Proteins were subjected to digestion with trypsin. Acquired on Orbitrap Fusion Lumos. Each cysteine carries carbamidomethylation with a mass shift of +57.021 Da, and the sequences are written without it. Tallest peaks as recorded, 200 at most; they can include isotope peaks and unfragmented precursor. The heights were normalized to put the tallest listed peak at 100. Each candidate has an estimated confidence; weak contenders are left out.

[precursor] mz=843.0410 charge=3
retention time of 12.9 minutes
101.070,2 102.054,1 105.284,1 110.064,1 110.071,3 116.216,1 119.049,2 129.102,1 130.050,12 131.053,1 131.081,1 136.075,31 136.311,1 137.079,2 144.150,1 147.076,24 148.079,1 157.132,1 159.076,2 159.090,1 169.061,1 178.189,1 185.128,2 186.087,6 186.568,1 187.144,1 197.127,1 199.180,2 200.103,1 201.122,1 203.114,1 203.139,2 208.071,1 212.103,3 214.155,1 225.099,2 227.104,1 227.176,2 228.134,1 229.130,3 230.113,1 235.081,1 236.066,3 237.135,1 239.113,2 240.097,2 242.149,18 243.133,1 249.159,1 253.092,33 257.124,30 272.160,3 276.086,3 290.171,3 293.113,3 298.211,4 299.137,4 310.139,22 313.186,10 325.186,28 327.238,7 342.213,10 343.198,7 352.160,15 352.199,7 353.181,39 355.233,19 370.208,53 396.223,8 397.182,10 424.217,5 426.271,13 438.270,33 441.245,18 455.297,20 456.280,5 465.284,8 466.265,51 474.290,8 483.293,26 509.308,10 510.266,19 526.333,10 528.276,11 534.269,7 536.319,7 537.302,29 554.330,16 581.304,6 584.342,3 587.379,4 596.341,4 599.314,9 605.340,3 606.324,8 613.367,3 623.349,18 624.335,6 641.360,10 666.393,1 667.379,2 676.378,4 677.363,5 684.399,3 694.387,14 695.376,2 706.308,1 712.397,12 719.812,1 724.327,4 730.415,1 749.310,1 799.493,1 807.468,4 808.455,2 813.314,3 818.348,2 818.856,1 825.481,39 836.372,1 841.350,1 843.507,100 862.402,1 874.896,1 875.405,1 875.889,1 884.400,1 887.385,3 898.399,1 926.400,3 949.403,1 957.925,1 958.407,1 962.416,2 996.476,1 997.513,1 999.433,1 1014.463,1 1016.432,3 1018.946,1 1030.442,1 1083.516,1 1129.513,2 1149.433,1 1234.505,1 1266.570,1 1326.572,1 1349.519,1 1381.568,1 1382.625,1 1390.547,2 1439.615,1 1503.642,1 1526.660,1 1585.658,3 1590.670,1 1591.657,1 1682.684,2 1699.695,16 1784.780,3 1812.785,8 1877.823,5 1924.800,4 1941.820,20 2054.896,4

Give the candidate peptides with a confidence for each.
DHVSLGDYEIHDGM(ox)NLELYYQ 99%

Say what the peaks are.
101.070 imm(Q), 102.054 imm(E), 110.071 imm(H), 130.050 y1-NH3, 131.053 y1-NH3 isotope, 136.075 imm(Y), 137.079 imm(Y) isotope, 147.076 y1, 148.079 y1 isotope, 225.099 a2, 235.081 b2-H2O, 253.092 b2, 293.113 y2-NH3, 310.139 y2, 352.160 b3, 534.269 b5-H2O, 706.308 b7-H2O, 719.812 b13++, 724.327 b7, 841.350 b15-H2O++, 887.385 b8, 962.416 b17-H2O++, 1016.432 b9, 1018.946 b18-H2O++, 1129.513 b10, 1266.570 b11, 1381.568 y11-NH3, 1585.658 b14, 1682.684 b15-NH3, 1699.695 b15, 1784.780 a16, 1812.785 b16, 1877.823 b17-CH4SO, 1924.800 b17-NH3, 1941.820 b17, 2054.896 b18